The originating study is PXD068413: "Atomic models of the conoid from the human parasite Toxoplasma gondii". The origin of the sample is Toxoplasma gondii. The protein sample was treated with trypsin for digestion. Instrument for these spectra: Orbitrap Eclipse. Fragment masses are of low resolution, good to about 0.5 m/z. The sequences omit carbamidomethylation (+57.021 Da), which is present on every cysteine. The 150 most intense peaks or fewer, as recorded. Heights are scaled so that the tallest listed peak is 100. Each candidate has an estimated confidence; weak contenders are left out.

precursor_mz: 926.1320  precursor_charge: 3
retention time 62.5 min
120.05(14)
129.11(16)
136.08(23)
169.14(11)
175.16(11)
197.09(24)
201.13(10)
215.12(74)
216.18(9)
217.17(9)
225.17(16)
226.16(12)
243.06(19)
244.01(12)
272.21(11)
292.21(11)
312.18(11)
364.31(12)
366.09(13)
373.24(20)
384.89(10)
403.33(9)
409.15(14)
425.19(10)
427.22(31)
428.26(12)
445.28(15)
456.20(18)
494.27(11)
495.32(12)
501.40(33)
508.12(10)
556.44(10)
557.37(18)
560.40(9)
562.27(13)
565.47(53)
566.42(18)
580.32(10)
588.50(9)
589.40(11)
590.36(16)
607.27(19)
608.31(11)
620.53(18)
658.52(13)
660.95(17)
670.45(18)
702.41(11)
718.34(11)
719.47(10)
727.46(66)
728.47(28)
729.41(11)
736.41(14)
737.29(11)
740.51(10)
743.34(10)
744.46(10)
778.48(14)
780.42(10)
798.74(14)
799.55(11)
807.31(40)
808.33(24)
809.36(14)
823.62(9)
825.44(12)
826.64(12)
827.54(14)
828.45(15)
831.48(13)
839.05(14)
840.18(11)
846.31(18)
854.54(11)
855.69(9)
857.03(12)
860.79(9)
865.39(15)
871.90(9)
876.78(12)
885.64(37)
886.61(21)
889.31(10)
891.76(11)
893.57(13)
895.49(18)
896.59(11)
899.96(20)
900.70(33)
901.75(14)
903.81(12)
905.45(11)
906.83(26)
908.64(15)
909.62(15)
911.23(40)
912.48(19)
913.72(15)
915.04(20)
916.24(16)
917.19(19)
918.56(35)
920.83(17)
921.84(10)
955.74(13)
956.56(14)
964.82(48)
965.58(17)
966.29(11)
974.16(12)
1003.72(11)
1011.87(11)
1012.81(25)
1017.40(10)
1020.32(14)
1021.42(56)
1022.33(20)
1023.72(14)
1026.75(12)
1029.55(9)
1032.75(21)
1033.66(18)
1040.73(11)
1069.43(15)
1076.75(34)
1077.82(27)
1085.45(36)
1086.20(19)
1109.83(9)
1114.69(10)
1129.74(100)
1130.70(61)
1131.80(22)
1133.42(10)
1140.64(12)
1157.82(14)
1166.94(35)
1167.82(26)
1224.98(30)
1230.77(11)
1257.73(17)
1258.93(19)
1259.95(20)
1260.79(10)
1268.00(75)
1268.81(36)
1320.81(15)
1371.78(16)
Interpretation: EISDYQLEADKLNQPFGTPEKPTR (confident, 99%)
PTMs: none
Precursor error: +0.9 ppm
Explained intensity: 36%
Cleavages seen: 17 of 23
Protein match: Multi-pass transmembrane protein (TGME49_267620, A0A125YH16)
Residues: 295-318
Taxon: Toxoplasma gondii
Order not shown by the fragments: E1-I2, S3-D4, E8-D10, P19-E20, P22-T23
Fragment assignments:
120.05 imm. F
136.08 imm. Y
175.16 y1
215.12 a2
373.24 y3
427.22 b4-H2O
428.26 b4-H2O iso1
445.28 b4
501.40 y4
565.47 y10++
590.36 b5-H2O
727.46 y6
728.47 y6 iso1
736.41 b6
743.34 y13++
807.31 y14++
828.45 y7
885.64 y8
886.61 y8 iso1
964.82 y17++
1021.42 y18++
1032.75 y9
1085.45 y19++
1129.74 y10
1130.70 y10 iso1
1166.94 y20++
1257.73 y11
1268.00 y22++
1371.78 y12